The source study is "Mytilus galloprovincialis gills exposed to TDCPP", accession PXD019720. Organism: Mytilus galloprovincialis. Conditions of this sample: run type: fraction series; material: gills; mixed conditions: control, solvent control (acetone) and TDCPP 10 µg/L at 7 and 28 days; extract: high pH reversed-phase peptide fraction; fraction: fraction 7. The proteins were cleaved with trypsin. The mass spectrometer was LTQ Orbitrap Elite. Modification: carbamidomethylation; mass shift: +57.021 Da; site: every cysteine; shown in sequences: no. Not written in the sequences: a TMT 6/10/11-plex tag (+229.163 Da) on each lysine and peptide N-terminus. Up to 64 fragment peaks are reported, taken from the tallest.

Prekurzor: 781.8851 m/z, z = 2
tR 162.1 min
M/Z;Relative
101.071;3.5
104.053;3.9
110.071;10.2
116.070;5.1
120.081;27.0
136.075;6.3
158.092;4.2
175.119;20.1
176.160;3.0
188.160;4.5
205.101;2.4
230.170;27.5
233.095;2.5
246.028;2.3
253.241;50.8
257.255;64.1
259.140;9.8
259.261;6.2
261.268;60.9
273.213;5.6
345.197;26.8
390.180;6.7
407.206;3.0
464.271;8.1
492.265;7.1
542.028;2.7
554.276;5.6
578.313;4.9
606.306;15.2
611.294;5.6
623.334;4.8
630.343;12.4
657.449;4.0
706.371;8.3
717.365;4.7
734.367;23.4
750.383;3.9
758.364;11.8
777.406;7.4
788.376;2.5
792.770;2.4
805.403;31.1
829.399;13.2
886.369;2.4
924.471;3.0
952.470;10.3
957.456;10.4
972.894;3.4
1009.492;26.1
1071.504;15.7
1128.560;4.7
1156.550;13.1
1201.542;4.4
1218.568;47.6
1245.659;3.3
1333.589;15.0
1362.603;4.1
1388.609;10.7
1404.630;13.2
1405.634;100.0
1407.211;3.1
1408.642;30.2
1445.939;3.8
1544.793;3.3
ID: DFNQAFGFMTR
Confidence: 99%
Chemical formula: C68[13C]4H104N17[15N]O19S
Explained intensity: 48%
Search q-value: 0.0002
Source protein: 4a-hydroxytetrahydrobiopterin dehydratase (MGAL_10B048599, A0A8B6FVC2)
Residues: 584-594
Protein's organism: Mytilus galloprovincialis
Precursor neutral mass: 1561.756 Da
Fragment assignments:
y1 175.119
y3 407.206
y4 554.276
y5 611.294
y6 758.364
y7 829.399
y8 957.456
y9 1071.504
y10 1218.568
b1 345.197
b2 492.265
b3 606.306
b4 734.367
b5 805.403
b6 952.470
b7 1009.492
b8 1156.550
y1-NH3 158.092
y2-NH3 259.140
y3-NH3 390.180
y10-NH3 1201.542
b5-NH3 788.376
a2 464.271
a3 578.313
a4 706.371
a5 777.406
a6 924.471
a8 1128.560
int. MT-CO 205.101
int. MT 233.095
Q immonium 101.071
M immonium 104.053
F immonium 120.081
whole tag 230.170